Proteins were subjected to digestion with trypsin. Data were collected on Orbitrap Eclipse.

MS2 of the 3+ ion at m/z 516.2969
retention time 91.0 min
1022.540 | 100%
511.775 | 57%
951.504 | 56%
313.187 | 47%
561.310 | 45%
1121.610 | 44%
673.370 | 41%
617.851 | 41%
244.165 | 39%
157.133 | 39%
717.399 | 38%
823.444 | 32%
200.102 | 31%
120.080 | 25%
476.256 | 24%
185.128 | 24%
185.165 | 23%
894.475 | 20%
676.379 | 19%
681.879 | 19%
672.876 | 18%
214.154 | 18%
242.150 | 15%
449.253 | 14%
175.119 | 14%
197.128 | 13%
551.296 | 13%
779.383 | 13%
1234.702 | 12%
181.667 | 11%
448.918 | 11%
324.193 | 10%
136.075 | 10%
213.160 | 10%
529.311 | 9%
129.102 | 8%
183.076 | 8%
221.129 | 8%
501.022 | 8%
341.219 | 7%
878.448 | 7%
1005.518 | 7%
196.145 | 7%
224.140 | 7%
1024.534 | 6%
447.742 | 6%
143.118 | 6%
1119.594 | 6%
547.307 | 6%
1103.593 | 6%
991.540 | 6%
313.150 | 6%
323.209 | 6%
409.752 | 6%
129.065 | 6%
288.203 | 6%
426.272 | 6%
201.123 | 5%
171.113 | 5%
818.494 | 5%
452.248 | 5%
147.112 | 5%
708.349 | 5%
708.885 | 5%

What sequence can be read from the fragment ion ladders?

The precursor m/z of 516.2969 at charge 3+ translates to a neutral mass of 1545.869 Da.

The y ladder begins at 19.018 (water plus a proton) and is read from the C-terminus:
y1 147.112: +128.094 = K
y2 244.165: +97.053 = P
y4 529.311: +285.146 = a mass that would fit E + R, or V + W
y5 676.379: +147.068 = F
y6 823.444: +147.065 = F
y7 894.475: +71.031 = A
y8 951.504: +57.029 = G
y9 1022.540: +71.036 = A
y10 1121.610: +99.070 = V
y11 1234.702: +113.092 = L/I
From the last y ion to the whole peptide (MH+): 312.17 = residues not identified by this step

b ladder, read from the N-terminal end, beginning with a proton (1.007):
b2 185.128: +184.121 = a mass that would fit A + L/I
b3 313.187: +128.059 = Q
b4 426.272: +113.085 = L/I

Sequence with mass gaps: [184.121 Da]QLVAGAFF[285.146 Da]PK. Read L as L or I.

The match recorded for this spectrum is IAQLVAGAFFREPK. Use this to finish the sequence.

The gap of 184.121 is IA, calculated 184.121.
The gap of 285.146 is RE, calculated 285.144.
Whole peptide: calculated 1545.867 Da, measured 1545.869.

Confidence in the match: 0.99
Marked peaks:
- y1, 147.112
- y2, 244.165
- y4, 529.311
- y5, 676.379
- y6, 823.444
- y7, 894.475
- y7 2+, 447.742
- y8, 951.504
- y8 2+, 476.256
- y9, 1022.540
- y9 2+, 511.775
- y10, 1121.610
- y10 2+, 561.310
- y11, 1234.702
- y11 2+, 617.851
- y12 2+, 681.879
- y13 2+, 717.399
- b2, 185.128
- b3, 313.187
- b4, 426.272
- y1-H2O, 129.102
- y9-NH3, 1005.518
- y10-H2O, 1103.593
- y12-H2O 2+, 672.876
- y12-NH3 2+, 673.370
- y13-NH3 2+, 708.885
- a2, 157.133
- int. AG, 129.065
- int. VA-CO, 143.118
- int. VA, 171.113
- int. LV-CO, 185.165
- int. AQ, 200.102
- int. LV, 213.160
- int. QL-CO, 214.154
- int. QL, 242.150
- int. QLV, 341.219
- Imm-F, 120.080